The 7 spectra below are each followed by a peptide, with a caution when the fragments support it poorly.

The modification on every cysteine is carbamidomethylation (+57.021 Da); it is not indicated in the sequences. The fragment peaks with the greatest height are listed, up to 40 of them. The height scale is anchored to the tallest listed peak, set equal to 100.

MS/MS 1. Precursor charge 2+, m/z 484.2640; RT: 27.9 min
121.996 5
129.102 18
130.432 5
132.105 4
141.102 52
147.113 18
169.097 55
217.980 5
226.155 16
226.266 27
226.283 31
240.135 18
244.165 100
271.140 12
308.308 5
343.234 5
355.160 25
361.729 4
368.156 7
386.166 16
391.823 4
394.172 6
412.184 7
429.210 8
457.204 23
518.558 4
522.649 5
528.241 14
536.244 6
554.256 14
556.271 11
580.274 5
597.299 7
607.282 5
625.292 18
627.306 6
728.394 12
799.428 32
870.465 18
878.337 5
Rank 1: PAADGAAAVPK
Est. probability: 99%
Could also be: nothing close
Annotated peaks:
ion	m/z
y2	244.165
b2	169.097
a2	141.102
y9	799.428
b4	355.160
y1-H2O	129.102
y1	147.113
b3	240.135
b8	625.292
y10	870.465
y2-H2O	226.155
b7	554.256
internal GAAA	271.140
y8	728.394
b5	412.184
a8	597.299
b7-H2O	536.244
b5-H2O	394.172
b8-H2O	607.282
y3	343.234

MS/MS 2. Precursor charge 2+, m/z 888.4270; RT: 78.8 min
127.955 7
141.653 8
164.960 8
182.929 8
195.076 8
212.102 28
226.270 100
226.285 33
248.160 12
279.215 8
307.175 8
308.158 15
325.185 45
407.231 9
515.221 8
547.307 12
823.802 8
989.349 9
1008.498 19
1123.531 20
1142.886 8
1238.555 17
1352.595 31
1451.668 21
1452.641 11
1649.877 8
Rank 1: NPLVNN[Deamidated]DFENAEGLTK
Est. probability: 95%
Could also be: nothing close
Annotated peaks:
ion	m/z
b3	325.185
y12	1352.595
b2	212.102
y13	1451.668
y10	1123.531
y9	1008.498
y11	1238.555
b3-NH3	308.158
y2	248.160
y5	547.307
b4-NH3	407.231
b3-H2O	307.175
b2-NH3	195.076

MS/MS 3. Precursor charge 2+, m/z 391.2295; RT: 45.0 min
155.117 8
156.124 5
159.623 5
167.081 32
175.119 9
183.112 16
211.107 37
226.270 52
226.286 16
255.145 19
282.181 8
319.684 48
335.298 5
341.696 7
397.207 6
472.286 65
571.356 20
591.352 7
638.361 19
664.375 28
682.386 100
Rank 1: VQ[Ammonia-loss]VSPLR
Est. probability: 40%
Could also be: nothing close
Annotated peaks:
ion	m/z
y6	682.386
y4	472.286
b2	211.107
y6-H2O	664.375
y5	571.356
a2	183.112
y1	175.119
a3	282.181
y6²⁺	341.696
b4	397.207

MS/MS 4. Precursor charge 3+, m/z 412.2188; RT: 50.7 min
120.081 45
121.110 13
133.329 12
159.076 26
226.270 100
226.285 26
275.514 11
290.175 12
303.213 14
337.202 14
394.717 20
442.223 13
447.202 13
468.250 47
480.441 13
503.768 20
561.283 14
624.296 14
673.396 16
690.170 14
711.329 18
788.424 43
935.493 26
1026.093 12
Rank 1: LDAFN[Deamidated]EQLKR
Est. probability: 99%
Could also be: nothing close
Annotated peaks:
ion	m/z
y7²⁺	468.250
imm(F)	120.081
y6	788.424
y7	935.493
y6²⁺	394.717
y8²⁺	503.768
y5	673.396
y2	303.213
y5²⁺	337.202
y9²⁺	561.283

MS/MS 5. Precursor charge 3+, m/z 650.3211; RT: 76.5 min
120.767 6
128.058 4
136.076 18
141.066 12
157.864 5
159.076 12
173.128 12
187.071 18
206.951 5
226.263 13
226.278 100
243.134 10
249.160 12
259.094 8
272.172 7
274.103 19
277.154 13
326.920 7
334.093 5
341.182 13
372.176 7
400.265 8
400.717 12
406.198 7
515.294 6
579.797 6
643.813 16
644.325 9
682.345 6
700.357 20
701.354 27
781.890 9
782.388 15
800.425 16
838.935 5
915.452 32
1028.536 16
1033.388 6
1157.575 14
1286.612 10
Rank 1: ADSLYLEEIDVGEDKPR
Est. probability: 99%
Could also be: nothing close
Annotated peaks:
ion	m/z
y8	915.452
y6	701.354
y12²⁺	700.357
b3	274.103
b2	187.071
imm(Y)	136.076
y7	800.425
y11²⁺	643.813
y9	1028.536
y13²⁺ M+1	782.388
y10	1157.575
internal LY	277.154
internal DKP	341.182
internal LY-CO	249.160
a2	159.076
y7²⁺	400.717
y11	1286.612
internal LE	243.134
y13²⁺	781.890
y3	400.265
internal EE	259.094
internal LEE	372.176
internal YLE	406.198
y2	272.172
y4	515.294

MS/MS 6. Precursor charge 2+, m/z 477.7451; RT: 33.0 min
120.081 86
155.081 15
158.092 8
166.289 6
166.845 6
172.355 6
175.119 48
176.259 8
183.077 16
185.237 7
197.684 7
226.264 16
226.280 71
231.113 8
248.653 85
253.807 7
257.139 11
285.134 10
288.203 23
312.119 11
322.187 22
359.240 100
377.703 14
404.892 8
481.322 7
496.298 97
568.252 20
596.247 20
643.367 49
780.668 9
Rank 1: [Glu->pyro-Glu]-EAEFHALR
Est. probability: 65%
Could also be: nothing close
Annotated peaks:
ion	m/z
y3	359.240
y4	496.298
imm(F)	120.081
y4²⁺	248.653
y5	643.367
y1	175.119
y2	288.203
y5²⁺	322.187
a5	568.252
b5	596.247
b2	183.077
a2	155.081
y6-H2O²⁺	377.703
b3	312.119
internal FH-CO	257.139
internal FH	285.134
y1-NH3	158.092

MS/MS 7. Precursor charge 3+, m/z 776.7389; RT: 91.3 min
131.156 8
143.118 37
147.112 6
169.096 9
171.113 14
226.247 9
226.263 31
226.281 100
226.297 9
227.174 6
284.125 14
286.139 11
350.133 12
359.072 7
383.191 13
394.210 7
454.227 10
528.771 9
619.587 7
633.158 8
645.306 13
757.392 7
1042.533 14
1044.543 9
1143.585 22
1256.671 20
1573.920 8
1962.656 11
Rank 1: AVDPAVADYAVITGVQIHNW[Trp->Kynurenin]GK
Est. probability: 40%
Could also be: nothing close
Annotated peaks:
ion	m/z
a2	143.118
y10	1143.585
y11	1256.671
internal DPA	284.125
b2	171.113
y9	1042.533
b4	383.191
y5	645.306
internal ADY	350.133
b3	286.139
b5	454.227
y3	394.210
y1	147.112

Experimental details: Species listed for the study: Synechocystis sp. PCC 6803 and Chlamydomonas reinhardtii. Sample conditions: extract: co-immunoprecipitation eluate, in-gel trypsin digest. Proteins were digested with trypsin. Ion dissociation was performed by HCD.